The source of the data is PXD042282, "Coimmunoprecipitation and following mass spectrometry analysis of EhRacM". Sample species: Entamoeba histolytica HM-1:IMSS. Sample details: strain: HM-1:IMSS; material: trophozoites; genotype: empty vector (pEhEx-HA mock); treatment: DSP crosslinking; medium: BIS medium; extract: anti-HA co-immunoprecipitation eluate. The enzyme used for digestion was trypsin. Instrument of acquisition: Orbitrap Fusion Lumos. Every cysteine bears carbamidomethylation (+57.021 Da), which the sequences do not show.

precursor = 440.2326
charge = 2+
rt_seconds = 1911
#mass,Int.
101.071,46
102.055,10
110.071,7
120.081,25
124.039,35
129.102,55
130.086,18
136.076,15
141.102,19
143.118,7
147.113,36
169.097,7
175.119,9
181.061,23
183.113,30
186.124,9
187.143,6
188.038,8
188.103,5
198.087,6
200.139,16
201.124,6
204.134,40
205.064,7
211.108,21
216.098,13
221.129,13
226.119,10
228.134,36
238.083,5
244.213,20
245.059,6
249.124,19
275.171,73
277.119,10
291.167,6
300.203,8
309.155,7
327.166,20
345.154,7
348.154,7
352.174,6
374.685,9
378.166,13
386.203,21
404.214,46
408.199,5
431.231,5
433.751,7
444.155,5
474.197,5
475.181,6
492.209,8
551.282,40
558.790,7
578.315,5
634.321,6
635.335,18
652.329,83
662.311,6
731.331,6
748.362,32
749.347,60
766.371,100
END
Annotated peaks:
147.113 → y1+
204.134 → y2+
275.171 → y3+
404.214 → y4+
551.282 → y5+
652.329 → y6+
766.371 → y7+
228.134 → b2+
129.102 → y1-H2O+
130.086 → y1-NH3+
186.124 → y2-H2O+
386.203 → y4-H2O+
634.321 → y6-H2O+
748.362 → y7-H2O+
749.347 → y7-NH3+
374.685 → y7-H2O++
211.108 → b2-NH3+
200.139 → a2+
431.231 → parent-H2O++
188.103 → internal NT-CO
198.087 → internal NT-H2O
216.098 → internal NT
221.129 → internal TF-CO
249.124 → internal TF
277.119 → internal FE
348.154 → internal FEA
378.166 → internal TFE
492.209 → internal NTFE
102.055 → Imm-E
120.081 → Imm-F
Interpretation: INTFEAGK, confident
Molecular formula: C39H62N10O13; Theoretical neutral mass: 878.4498 Da; Mass error: +1.0 ppm; Explained intensity: 68%; Backbone bonds with an ion: 7 of 7; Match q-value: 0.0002; Protein's organism: Entamoeba histolytica; Precursor neutral mass: 878.451 Da